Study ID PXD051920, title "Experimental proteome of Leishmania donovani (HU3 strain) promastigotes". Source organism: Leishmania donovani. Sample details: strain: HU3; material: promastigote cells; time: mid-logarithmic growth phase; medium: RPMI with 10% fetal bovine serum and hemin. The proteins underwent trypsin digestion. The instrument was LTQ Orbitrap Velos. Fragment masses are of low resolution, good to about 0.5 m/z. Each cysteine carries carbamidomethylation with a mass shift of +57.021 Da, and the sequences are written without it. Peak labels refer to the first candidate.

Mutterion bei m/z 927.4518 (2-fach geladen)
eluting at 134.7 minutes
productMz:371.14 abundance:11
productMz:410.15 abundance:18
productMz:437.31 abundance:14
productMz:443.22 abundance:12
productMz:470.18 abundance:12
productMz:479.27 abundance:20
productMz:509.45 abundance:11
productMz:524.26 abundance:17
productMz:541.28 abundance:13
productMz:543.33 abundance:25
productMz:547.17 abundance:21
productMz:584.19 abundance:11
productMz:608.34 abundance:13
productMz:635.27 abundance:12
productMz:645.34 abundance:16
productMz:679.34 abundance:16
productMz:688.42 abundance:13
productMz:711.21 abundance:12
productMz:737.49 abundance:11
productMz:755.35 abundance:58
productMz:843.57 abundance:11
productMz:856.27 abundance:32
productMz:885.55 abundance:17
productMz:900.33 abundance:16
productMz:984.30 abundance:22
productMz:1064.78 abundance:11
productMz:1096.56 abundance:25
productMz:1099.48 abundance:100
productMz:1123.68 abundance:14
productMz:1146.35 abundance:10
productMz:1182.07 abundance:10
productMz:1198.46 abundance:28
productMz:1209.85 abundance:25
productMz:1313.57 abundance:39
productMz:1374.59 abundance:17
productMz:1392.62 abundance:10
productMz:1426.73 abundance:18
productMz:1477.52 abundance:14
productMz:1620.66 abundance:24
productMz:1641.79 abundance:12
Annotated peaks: 608.34 -> y(5)+; 856.27 -> y(7)+; 984.30 -> y(9)+; 1198.46 -> y(11)+; 1313.57 -> y(12)+; 1426.73 -> y(13)+; 1641.79 -> y(15)+; 541.28 -> b(5)+; 1620.66 -> b(15)+; 410.15 -> b(4)-H2O+; 524.26 -> b(5)-NH3+; 737.49 -> b(7)-H2O+; 755.35 -> b(7)+ or y(6)+; 1099.48 -> y(10)+ or b(11)+
Matches: {"VITNIDVDAGTFDCVSK": "99%"}
Modified residues: only the fixed ones
Elemental formula: C79H128N20O29S
Monoisotopic mass: 1852.8877 Da